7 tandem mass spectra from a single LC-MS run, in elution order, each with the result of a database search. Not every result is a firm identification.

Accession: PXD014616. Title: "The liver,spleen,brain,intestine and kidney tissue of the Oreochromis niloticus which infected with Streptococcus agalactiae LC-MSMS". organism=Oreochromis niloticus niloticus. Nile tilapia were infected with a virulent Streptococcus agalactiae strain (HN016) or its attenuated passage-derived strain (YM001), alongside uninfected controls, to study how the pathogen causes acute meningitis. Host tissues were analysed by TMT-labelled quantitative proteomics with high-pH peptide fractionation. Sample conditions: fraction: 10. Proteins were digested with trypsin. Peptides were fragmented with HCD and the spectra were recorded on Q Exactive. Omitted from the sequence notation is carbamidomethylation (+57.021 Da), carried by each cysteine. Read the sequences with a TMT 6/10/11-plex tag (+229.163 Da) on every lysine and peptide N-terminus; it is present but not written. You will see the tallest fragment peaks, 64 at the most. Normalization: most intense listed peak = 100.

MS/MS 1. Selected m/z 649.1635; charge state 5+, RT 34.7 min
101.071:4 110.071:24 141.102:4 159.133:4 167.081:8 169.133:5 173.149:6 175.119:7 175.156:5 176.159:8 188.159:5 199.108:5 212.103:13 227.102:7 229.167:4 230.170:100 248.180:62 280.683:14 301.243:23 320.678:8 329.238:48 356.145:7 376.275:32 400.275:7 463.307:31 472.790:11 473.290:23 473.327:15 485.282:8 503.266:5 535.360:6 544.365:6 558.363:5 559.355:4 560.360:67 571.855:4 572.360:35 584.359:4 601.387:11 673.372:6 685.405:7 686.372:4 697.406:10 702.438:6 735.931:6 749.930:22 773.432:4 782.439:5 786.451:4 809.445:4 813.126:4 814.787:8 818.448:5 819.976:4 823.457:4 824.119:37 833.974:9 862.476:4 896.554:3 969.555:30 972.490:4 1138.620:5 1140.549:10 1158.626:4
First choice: GESLGIKPEEPAPHRPTTNPNPSK with an M+1 precursor, probability 0.95
Peak labels: [(376.275, "y1"), (463.307, "y2"), (560.360, "y3"), (280.683, "y3 2+"), (823.457, "y13 2+"), (503.266, "b3"), (673.372, "b5"), (786.451, "b6"), (572.360, "b7 2+"), (685.405, "b9 2+"), (749.930, "b10 2+"), (833.974, "b12 2+"), (824.119, "b19 3+"), (356.145, "internal PEE"), (584.359, "internal KPE"), (110.071, "immonium H"), (230.170, "cleaved tag")]

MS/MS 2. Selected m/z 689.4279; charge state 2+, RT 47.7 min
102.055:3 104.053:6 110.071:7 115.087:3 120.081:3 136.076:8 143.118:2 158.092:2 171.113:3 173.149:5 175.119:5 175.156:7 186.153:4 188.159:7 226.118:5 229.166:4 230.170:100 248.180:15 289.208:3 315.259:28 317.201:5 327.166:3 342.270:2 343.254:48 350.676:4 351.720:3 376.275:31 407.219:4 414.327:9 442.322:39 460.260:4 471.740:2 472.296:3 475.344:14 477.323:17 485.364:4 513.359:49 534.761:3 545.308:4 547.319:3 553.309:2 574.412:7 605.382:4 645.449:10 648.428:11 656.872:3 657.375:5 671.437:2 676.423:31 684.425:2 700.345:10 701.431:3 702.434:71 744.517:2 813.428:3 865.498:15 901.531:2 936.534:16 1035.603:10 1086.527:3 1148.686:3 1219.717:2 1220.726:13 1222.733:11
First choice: LVAYPQTK, probability 0.99
Peak labels: [(376.275, "y1"), (477.323, "y2"), (605.382, "y3"), (702.434, "y4"), (351.720, "y4 2+"), (865.498, "y5"), (936.534, "y6"), (1035.603, "y7"), (343.254, "b1"), (442.322, "b2"), (513.359, "b3"), (676.423, "b4"), (901.531, "b6"), (684.425, "y4-H2O"), (460.260, "y6-NH3 2+"), (315.259, "a1"), (414.327, "a2"), (485.364, "a3"), (648.428, "a4"), (143.118, "internal VA-CO"), (171.113, "internal VA"), (226.118, "internal PQ"), (327.166, "internal PQT"), (136.076, "immonium Y"), (230.170, "cleaved tag")]

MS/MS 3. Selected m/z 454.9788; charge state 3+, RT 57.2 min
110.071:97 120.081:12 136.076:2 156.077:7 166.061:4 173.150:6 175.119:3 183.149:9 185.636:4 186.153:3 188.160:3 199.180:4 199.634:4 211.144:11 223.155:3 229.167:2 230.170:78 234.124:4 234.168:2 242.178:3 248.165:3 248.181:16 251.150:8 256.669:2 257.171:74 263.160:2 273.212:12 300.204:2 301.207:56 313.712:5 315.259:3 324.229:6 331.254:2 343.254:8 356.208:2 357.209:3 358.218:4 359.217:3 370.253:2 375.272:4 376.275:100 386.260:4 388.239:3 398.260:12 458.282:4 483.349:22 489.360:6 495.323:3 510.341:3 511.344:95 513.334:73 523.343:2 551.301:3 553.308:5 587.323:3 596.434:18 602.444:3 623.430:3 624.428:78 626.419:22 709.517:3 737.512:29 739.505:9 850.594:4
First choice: APLILLHK, probability 0.99
Peak labels: [(376.275, "y1"), (513.334, "y2"), (257.171, "y2 2+"), (626.419, "y3"), (313.712, "y3 2+"), (739.505, "y4"), (370.253, "y4 2+"), (301.207, "b1"), (398.260, "b2"), (511.344, "b3"), (624.428, "b4"), (737.512, "b5"), (850.594, "b6"), (495.323, "y2-H2O"), (273.212, "a1"), (483.349, "a3"), (596.434, "a4"), (709.517, "a5"), (183.149, "internal PL-CO"), (211.144, "internal PL"), (223.155, "internal LH-CO"), (251.150, "internal LH"), (324.229, "internal PLI"), (110.071, "immonium H"), (230.170, "cleaved tag")]

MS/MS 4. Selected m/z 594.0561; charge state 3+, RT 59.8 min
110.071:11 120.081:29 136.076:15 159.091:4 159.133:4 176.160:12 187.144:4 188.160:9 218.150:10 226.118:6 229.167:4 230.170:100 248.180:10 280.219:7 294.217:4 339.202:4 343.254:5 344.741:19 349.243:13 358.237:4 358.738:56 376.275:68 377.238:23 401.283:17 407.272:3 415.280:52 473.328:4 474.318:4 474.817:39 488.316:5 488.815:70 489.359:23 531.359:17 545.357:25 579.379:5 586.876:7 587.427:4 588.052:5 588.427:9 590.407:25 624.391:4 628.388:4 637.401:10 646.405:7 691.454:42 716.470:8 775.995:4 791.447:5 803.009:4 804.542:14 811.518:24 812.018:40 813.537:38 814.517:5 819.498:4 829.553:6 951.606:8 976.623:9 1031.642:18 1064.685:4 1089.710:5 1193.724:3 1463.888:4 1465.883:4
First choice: KELFITTIK, probability 0.99
Peak labels: [(376.275, "y1"), (489.359, "y2"), (590.407, "y3"), (691.454, "y4"), (804.542, "y5"), (951.606, "y6"), (1064.685, "y7"), (1193.724, "y8"), (587.427, "b1"), (294.217, "b1 2+"), (716.470, "b2"), (358.738, "b2 2+"), (829.553, "b3"), (415.280, "b3 2+"), (976.623, "b4"), (488.815, "b4 2+"), (1089.710, "b5"), (545.357, "b5 2+"), (646.405, "b7 2+"), (586.876, "b6-H2O 2+"), (637.401, "b7-H2O 2+"), (588.052, "precursor-H2O 3+"), (120.081, "immonium F"), (230.170, "cleaved tag")]

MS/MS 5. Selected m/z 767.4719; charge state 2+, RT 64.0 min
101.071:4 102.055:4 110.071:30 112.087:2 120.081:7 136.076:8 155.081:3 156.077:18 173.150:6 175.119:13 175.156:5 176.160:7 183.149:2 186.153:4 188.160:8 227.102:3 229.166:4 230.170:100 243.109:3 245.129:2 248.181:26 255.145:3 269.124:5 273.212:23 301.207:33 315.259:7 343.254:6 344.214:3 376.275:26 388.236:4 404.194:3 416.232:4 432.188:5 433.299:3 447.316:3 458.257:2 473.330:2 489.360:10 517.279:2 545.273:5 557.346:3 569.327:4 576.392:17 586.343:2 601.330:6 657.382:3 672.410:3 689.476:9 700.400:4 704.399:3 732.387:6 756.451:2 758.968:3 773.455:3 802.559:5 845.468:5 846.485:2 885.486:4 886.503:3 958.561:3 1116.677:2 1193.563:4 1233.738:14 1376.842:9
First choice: APGNYLISIK, probability 0.99
Peak labels: [(376.275, "y1"), (489.360, "y2"), (576.392, "y3"), (689.476, "y4"), (802.559, "y5"), (1233.738, "y9"), (301.207, "b1"), (569.327, "b4"), (732.387, "b5"), (845.468, "b6"), (958.561, "b7"), (273.212, "a1"), (269.124, "internal PGN"), (432.188, "internal PGNY"), (545.273, "internal PGNYL"), (136.076, "immonium Y"), (230.170, "cleaved tag")]

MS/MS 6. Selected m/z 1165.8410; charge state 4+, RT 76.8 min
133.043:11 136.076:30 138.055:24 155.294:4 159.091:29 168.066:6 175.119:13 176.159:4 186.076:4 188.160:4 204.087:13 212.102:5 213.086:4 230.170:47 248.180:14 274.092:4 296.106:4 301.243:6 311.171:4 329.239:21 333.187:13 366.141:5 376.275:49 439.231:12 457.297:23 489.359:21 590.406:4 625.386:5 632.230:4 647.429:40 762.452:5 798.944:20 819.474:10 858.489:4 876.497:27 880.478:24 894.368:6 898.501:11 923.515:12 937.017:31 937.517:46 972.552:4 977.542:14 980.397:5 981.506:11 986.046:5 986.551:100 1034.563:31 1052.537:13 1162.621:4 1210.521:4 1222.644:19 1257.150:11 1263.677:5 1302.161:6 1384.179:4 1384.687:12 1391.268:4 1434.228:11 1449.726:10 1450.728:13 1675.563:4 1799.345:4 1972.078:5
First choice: VQPACLPEKDYIVPSGTECYVTGWGETQGTGGDGTLK with an M+2 precursor, probability 0.99
Peak labels: [(376.275, "y1"), (489.359, "y2"), (590.406, "y3"), (647.429, "y4"), (762.452, "y5"), (819.474, "y6"), (876.497, "y7"), (977.542, "y8"), (1034.563, "y9"), (1162.621, "y10"), (1263.677, "y11"), (1449.726, "y13"), (329.239, "b1"), (457.297, "b2"), (625.386, "b4"), (898.501, "b6"), (798.944, "b10 2+"), (880.478, "b11 2+"), (937.017, "b12 2+"), (1972.078, "b13"), (986.551, "b13 2+"), (1302.161, "b19 2+"), (858.489, "y7-H2O"), (301.243, "a1"), (632.230, "internal PSGTEC"), (133.043, "immonium C(cam)"), (136.076, "immonium Y"), (159.091, "immonium W"), (230.170, "cleaved tag"), (937.517, "b12 2+ 13C"), (1450.728, "y13 13C")]

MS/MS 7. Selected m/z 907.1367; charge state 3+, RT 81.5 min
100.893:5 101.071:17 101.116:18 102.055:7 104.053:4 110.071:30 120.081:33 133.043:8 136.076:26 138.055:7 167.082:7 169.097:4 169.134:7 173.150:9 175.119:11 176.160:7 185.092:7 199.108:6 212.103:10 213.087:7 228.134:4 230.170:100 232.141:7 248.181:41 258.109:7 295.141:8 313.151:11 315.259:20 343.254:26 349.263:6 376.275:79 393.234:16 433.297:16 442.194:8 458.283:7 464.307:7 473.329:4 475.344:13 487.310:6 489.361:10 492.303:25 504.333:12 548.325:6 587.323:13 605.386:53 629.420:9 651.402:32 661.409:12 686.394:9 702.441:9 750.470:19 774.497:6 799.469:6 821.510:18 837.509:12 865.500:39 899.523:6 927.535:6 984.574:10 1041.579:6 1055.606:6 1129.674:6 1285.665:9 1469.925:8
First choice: YVLPYPSQEQN[Deamidated]DAYAVFQK, probability 0.80
Peak labels: [(376.275, "y1"), (504.333, "y2"), (651.402, "y3"), (750.470, "y4"), (821.510, "y5"), (984.574, "y6"), (1055.606, "y7"), (1285.665, "y9"), (393.234, "b1"), (492.303, "b2"), (605.386, "b3"), (702.441, "b4"), (865.500, "b5"), (487.310, "y2-NH3"), (464.307, "a2"), (837.509, "a5"), (167.082, "internal PS-H2O"), (185.092, "internal PS"), (258.109, "internal QE"), (295.141, "internal PSQ-H2O"), (313.151, "internal PSQ"), (442.194, "internal PSQE"), (101.071, "immonium Q"), (102.055, "immonium E"), (120.081, "immonium F"), (136.076, "immonium Y"), (230.170, "cleaved tag")]